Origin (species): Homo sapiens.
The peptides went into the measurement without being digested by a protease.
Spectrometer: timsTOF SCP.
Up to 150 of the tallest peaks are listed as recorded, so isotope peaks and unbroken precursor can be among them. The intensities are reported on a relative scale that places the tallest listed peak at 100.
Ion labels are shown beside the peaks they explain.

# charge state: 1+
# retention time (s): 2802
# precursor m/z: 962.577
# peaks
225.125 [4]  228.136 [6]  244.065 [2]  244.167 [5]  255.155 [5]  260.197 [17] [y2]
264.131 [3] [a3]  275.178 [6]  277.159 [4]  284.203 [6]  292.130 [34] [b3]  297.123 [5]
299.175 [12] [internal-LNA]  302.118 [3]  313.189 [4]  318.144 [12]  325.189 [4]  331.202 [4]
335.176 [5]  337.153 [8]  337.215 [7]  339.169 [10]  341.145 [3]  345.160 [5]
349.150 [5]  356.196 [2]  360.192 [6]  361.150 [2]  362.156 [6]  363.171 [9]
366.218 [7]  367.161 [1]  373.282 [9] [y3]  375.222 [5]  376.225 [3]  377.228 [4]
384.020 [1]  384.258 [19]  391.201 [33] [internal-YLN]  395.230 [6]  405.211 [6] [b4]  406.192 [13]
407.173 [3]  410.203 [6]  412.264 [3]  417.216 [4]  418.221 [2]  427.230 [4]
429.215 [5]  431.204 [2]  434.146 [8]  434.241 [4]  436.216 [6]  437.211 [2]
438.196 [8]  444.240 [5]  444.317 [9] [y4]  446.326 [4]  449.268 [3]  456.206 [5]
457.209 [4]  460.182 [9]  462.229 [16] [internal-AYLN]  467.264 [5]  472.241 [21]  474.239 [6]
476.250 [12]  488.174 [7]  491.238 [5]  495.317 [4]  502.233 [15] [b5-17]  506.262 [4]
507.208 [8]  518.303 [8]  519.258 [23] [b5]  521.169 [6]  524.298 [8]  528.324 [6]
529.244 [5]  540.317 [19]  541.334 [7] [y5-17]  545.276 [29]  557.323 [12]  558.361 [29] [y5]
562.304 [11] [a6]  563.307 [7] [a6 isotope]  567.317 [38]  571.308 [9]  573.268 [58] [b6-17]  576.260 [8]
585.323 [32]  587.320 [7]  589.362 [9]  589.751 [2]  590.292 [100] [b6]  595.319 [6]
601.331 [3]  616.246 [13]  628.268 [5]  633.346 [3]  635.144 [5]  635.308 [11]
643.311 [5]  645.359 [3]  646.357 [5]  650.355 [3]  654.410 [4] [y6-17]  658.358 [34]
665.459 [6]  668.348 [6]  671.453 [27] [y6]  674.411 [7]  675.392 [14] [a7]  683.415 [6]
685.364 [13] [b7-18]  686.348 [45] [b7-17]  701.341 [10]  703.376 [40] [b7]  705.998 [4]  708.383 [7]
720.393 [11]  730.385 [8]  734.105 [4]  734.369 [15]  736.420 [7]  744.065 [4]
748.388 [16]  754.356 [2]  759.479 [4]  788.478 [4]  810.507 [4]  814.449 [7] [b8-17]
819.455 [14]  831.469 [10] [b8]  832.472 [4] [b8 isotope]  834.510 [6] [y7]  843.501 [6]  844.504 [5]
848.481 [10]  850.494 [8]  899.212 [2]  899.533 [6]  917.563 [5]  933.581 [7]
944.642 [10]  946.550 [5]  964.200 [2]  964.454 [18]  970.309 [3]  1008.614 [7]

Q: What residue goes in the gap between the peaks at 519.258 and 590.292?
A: Gap 71.034: alanine (A), residue mass 71.037.

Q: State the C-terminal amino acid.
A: The residue is leucine or isoleucine (L/I).

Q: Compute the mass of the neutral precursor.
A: A neutral mass of 961.570 Da follows from (m/z − 1.00728) × 1.

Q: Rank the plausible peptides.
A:
- GAYLNALKI, probability 0.99

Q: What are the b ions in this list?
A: b3, b4, b5, b6, b7 and b8.